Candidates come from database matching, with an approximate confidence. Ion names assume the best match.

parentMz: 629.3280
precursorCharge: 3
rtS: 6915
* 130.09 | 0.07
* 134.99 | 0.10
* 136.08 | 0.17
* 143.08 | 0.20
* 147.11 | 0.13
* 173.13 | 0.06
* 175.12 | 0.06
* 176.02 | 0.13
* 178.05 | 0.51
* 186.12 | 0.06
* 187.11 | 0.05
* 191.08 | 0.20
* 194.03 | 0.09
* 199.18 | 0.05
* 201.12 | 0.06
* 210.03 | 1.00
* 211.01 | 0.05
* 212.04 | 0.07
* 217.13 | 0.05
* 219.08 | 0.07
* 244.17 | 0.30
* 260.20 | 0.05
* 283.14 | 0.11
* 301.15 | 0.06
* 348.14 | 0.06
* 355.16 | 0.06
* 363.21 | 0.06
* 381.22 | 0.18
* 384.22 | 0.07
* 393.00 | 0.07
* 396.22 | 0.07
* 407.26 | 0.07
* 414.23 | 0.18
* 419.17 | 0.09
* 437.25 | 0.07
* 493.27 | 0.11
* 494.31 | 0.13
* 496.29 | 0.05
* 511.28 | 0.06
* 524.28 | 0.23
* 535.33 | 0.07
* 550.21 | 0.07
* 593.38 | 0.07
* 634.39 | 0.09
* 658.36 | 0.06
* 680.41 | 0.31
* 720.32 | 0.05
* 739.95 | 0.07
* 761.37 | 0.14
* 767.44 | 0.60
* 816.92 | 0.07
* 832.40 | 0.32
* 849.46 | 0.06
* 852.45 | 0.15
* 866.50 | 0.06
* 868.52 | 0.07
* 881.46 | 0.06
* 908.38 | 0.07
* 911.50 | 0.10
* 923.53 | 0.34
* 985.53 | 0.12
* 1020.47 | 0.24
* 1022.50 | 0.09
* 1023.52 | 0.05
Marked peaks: 767.44: y7, 923.53: y9, 832.40: b8, 680.41: y6, 244.17: y2, 1020.47: b10, 414.23: b4, 381.22: y3, 761.37: b7, 494.31: y4, 147.11: y1, 493.27: b5-H2O, 283.14: b3-H2O, 419.17: PFCA internal, 396.22: b4-H2O, 593.38: y5, 437.25: SVIH internal, 384.22: y7++, 130.09: y1-NH3, 550.21: PFCAM internal, 348.14: PFC internal, 301.15: b3, 186.12: GK internal, 363.21: y3-H2O, 658.36: b6, 187.11: VS internal
Peptide candidates:
#1 DGKLPFCAMGVSSVIHPK - 0.99
Elemental formula: C84H136N22O23S2
Monoisotopic mass: 1884.9590 Da
Explained intensity: 46%
Backbone bonds with an ion: 14 of 17
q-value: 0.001
Taxon: Homo sapiens
Measured neutral mass: 1884.962 Da
Residues the ladder does not order: D1-K3, P5-F6

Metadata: Organisms in this study: Homo sapiens and Mus musculus. Digestion enzyme: trypsin. Spectra were acquired on Q Exactive.